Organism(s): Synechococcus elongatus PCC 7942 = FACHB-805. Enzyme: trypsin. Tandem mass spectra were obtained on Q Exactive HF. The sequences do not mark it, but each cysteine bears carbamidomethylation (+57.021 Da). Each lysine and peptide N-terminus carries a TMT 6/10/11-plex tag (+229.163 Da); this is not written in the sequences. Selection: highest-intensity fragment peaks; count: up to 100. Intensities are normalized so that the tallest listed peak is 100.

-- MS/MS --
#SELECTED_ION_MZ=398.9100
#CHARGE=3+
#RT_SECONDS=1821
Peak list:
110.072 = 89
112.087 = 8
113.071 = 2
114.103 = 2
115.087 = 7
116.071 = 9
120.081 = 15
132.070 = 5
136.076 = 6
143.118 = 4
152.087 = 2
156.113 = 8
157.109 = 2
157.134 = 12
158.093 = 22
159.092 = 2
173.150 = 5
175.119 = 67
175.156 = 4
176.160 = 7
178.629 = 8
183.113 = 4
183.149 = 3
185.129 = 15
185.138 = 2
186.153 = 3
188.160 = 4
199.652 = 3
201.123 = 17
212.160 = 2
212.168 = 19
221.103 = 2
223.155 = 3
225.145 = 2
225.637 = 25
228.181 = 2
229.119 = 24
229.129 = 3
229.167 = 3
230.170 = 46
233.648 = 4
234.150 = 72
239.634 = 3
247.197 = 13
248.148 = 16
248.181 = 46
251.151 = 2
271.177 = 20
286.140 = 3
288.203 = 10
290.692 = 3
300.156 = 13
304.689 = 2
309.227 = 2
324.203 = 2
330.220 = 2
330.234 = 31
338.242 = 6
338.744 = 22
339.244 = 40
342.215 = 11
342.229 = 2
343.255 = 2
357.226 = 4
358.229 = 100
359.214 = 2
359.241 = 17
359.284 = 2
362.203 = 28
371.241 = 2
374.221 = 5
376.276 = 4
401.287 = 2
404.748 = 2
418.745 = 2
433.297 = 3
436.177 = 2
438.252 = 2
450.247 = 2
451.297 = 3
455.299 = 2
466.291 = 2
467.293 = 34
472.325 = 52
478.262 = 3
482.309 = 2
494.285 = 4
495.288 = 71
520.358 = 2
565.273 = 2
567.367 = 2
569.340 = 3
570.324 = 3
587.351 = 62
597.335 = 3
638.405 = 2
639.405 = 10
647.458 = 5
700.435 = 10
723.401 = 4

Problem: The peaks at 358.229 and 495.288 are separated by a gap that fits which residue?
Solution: The match is histidine (H): gap 137.059, residue mass 137.059.

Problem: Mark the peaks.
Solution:
175.119  y1
288.203  y2
359.241  y3
472.325  y4
587.351  y5
700.435  y6
234.150  y6(3+)
358.229  b1
495.288  b2
248.148  b2(2+)
304.689  b3(2+)
723.401  b4
362.203  b4(2+)
418.745  b5(2+)
157.109  y1-H2O
158.093  y1-NH3
271.177  y2-NH3
342.215  y3-NH3
455.299  y4-NH3
569.340  y5-H2O
570.324  y5-NH3
478.262  b2-NH3
239.634  b2-NH3(2+)
330.234  a1
467.293  a2
157.134  internal IA-CO
185.129  internal IA
201.123  internal ID-CO
223.155  internal HI-CO
229.119  internal ID
251.151  internal HI
300.156  internal DIA
110.072  H immonium
112.087  R-NH3 immonium
230.170  tag ion

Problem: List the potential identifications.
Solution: {"QHIDIALR": "very strong"}